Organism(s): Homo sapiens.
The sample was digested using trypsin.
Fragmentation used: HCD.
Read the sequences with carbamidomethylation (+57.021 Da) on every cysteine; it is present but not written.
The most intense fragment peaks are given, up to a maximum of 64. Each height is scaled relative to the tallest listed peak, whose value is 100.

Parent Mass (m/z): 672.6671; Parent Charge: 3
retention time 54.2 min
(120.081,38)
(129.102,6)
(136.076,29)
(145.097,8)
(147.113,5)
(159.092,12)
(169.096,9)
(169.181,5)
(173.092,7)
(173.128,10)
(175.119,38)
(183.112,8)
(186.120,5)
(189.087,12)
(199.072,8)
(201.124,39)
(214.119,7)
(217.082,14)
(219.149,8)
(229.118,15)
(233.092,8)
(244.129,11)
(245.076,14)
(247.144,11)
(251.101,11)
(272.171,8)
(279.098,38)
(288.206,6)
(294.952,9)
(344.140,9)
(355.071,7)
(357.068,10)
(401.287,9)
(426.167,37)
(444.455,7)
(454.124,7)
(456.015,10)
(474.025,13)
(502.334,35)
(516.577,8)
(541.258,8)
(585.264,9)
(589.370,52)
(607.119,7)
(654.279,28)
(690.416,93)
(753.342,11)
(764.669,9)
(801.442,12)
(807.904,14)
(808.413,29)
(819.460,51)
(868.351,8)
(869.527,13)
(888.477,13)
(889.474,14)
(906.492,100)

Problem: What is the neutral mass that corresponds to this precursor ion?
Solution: Neutral mass = 3 × (m/z − 1.00728) = 2014.979 Da.

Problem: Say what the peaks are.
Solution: y1+ +R = 175.119, y2+ +I = 288.206, y3+ +I = 401.287, y4+ +T = 502.334, y5+ +S = 589.370, y6+ +T = 690.416, y7+ +E = 819.460, y8+ +S = 906.492, b2+ +YD = 279.098, b3+ +F = 426.167, b5+ +VE = 654.279, b6+ +V = 753.342, y7-H2O+ = 801.442, y8-H2O+ = 888.477, y8-NH3+ = 889.474, a2+ = 251.101, IS-CO internal = 173.128, IS-H2O internal = 183.112, TS internal = 189.087, SE-H2O internal = 199.072, IS internal = 201.124, SE internal = 217.082, FV-CO internal = 219.149, VE internal = 229.118, ED internal = 245.076, FV internal = 247.144, imm. F = 120.081, imm. Y = 136.076

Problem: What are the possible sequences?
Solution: YDFVEVEDISETSTIIR
Probability: 0.99

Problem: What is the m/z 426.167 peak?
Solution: Assignment for m/z 426.167: b3+, i.e. the first 3 residues (YDF), charge 1+.

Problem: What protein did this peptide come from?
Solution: Platelet-derived growth factor D (PDGFD, Q9GZP0), residues 111 to 127.

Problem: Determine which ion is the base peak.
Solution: m/z 906.492 = y8+; the last 8 residues (SETSTIIR), charge 1+.

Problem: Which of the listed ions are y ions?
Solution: y1, y2, y3, y4, y5, y6, y7 and y8.